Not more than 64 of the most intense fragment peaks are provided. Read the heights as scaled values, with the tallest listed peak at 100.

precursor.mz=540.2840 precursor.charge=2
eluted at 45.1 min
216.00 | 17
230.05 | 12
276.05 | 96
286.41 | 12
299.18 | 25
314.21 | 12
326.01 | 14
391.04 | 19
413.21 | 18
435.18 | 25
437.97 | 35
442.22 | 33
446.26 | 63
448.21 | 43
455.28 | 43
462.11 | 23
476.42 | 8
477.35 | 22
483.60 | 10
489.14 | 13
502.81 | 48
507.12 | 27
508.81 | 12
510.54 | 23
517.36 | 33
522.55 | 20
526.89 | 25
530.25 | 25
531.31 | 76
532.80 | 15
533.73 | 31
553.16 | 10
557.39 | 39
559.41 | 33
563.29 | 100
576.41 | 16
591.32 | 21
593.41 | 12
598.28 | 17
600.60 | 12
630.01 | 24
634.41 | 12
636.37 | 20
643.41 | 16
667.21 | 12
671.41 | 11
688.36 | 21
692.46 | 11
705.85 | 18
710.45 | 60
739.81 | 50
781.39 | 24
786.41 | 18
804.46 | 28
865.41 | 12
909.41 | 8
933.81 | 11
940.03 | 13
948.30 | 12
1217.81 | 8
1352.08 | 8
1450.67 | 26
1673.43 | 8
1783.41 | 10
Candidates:
1. IGQAFTADTR (confidence 0.99)
Mods: none; Chemical formula: C46H74N14O16; Theoretical neutral mass: 1078.5407 Da; Error: +11.8 ppm; Matched intensity: 40%; Bond coverage: 8 of 9; Order not fixed by the main ion series: T9-R10
What each peak is:
| m/z | ion |
|---|---|
| 563.29 | y5 |
| 276.05 | y2 |
| 531.31 | precursor-H2O²⁺ |
| 446.26 | y8-H2O²⁺ |
| 710.45 | y6 |
| 455.28 | y8²⁺ |
| 517.36 | b5 |
| 804.46 | b8 |
| 299.18 | b3 |
| 781.39 | y7 |
| 462.11 | y4 |
| 391.04 | y3 |
| 786.41 | b8-H2O |
| 671.41 | b7-H2O |
| 483.60 | y9²⁺ |
| 909.41 | y8 |

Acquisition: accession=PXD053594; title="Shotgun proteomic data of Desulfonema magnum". The sample under study is from Desulfonema magnum str. Montpellier. The digesting enzyme was trypsin. Instrument | Bruker Daltonics amaZon series. Fragment m/z values are accurate only to about 0.5.